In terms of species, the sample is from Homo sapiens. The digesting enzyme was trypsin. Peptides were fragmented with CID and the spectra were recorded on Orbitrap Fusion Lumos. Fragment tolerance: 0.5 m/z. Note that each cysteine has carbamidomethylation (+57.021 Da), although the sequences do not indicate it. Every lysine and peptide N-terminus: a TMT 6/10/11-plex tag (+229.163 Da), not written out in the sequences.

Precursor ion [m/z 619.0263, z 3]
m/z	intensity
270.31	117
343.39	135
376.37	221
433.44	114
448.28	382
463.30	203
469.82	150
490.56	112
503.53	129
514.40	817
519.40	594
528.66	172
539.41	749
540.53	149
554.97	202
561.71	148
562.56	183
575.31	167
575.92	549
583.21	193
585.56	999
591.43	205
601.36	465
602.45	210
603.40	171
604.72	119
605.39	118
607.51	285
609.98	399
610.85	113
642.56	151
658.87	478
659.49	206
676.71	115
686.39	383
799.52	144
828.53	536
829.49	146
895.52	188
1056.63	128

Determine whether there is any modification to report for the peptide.
No reportable modification.

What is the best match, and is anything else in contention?
WLLWPMLFPVAPR
ID confidence: firm

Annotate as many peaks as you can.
{"343.39": "y3", "539.41": "y5", "270.31": "y5++", "686.39": "y6", "799.52": "y7", "514.40": "y9++", "607.51": "y10++", "642.56": "b3", "828.53": "b4", "1056.63": "b6", "585.56": "b7++", "658.87": "b8++", "540.53": "y5 isotope", "829.49": "b4 isotope"}

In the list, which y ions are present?
y3, y5, y6, y7, y9 and y10.

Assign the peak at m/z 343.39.
The signal at m/z 343.39 is annotated y3: the last 3 residues (APR), charge 1+.

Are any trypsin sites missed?
None were missed.

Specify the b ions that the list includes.
b3, b4, b6, b7 and b8.